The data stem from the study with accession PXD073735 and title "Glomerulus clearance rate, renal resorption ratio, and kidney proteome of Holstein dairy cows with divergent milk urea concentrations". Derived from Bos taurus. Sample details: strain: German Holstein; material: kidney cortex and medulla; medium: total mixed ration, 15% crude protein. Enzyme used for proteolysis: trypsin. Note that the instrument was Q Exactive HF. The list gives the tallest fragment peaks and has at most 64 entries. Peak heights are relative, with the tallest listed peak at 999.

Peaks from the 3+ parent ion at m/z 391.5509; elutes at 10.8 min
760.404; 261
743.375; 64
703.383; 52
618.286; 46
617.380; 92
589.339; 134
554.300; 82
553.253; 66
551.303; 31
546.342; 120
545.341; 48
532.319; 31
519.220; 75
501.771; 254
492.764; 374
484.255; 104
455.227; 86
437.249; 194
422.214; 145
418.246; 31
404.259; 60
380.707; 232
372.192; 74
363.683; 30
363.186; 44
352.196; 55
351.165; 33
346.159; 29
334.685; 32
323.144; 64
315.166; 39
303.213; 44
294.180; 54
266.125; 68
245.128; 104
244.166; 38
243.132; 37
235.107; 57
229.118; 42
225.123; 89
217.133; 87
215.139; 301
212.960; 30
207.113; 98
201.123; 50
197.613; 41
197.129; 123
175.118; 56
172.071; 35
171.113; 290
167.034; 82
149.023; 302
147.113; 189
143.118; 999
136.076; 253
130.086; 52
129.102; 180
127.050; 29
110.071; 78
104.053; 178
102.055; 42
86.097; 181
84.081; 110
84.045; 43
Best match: AVELGNGQTRK [firm, 99%]
Modifications: none
Molecular formula: C48H85N17O17
Precursor error: -0.1 ppm
Share of listed intensity explained: 61%
Bond coverage: 10 of 10
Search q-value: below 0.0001
Protein: Fumarylacetoacetase (FAH, A5PKH3)
Position in protein: 372-382
Organism: Bos taurus
Assignments: 84.045 = Imm-E-H2O | 84.081 = Imm-K-NH3 | 86.097 = Imm-L/I | 102.055 = Imm-E | 129.102 = y1-H2O | 130.086 = y1-NH3 | 143.118 = a2 | 147.113 = y1 | 171.113 = b2 | 172.071 = int. GN | 201.123 = int. VE-CO | 215.139 = int. EL-CO | 225.123 = int. EL-H2O | 229.118 = int. VE | 243.132 = int. EL | 303.213 = y2 | 352.196 = y6^2+ | 372.192 = y7-NH3^2+ | 380.707 = y7^2+ | 404.259 = y3 | 437.249 = y8^2+ | 492.764 = y9-H2O^2+ | 501.771 = y9^2+ | 532.319 = y4 | 551.303 = y10^2+ | 589.339 = y5 | 703.383 = y6 | 743.375 = y7-NH3 | 760.404 = y7